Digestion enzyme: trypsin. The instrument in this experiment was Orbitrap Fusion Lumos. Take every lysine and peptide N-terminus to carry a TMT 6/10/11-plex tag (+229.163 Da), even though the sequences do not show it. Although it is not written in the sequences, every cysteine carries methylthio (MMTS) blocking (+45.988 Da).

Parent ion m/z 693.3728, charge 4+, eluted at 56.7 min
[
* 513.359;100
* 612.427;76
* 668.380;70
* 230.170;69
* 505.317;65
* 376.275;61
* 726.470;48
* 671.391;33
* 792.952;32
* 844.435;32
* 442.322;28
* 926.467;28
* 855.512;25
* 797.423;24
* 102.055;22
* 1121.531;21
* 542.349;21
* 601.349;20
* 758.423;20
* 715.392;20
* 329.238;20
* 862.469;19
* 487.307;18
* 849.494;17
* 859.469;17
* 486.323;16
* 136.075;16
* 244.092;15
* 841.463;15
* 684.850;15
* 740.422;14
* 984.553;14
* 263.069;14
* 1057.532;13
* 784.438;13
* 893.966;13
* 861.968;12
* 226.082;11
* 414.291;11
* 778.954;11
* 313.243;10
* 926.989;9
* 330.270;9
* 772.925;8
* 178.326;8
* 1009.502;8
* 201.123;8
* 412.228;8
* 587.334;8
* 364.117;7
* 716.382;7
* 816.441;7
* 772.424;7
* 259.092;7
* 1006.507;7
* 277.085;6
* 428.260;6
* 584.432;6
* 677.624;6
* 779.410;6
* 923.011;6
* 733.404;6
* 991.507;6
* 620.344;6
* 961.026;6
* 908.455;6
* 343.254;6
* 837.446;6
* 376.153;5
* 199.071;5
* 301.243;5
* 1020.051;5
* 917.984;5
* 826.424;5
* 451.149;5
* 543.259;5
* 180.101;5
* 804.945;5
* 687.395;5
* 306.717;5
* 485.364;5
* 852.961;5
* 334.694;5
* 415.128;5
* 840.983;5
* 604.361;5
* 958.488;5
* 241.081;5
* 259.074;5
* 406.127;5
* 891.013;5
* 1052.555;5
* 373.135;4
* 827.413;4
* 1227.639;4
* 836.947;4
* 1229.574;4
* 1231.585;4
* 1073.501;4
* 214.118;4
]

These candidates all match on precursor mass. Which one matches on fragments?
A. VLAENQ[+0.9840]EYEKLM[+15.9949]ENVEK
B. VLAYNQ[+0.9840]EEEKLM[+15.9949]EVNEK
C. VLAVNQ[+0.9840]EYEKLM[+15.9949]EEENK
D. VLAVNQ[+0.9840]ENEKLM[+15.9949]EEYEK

Option D.

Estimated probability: 0.98
Fragment assignments:
immonium E 102.055
immonium Y 136.075
internal VN 214.118
tag ion 230.170
internal Q[+0.9840]E-H2O 241.081
internal NQ[+0.9840] 244.092
internal M[+15.9949]E-H2O 259.074
internal Q[+0.9840]E 259.092
internal M[+15.9949]E 277.085
a1 301.243
b1 329.238
y3²⁺ 334.694
internal NQ[+0.9840]E 373.135
y1 376.275
internal M[+15.9949]EE 406.127
b2 442.322
a3 485.364
y2-H2O 487.307
y2 505.317
b3 513.359
a4 584.432
internal NEK 601.349
b4 612.427
y3 668.380
b5 726.470
y8-CH4SO²⁺ 740.422
y8²⁺ 772.424
y8²⁺+i 772.925
y4-H2O 779.410
b10-NH3²⁺ 784.438
b10²⁺ 792.952
y4 797.423
y9-CH4SO²⁺ 804.945
y9²⁺ 836.947
y9²⁺+i 837.446
b11-NH3²⁺ 840.983
b11²⁺ 849.494
b6 855.512
y10-CH4SO²⁺ 861.968
y10-CH4SO²⁺+i 862.469
y10²⁺ 893.966
y5-H2O 908.455
b12²⁺ 923.011
y5 926.467
y11²⁺ 958.488
b7 984.553
y6-CH4SO 1009.502
y6 1073.501
b9 1227.639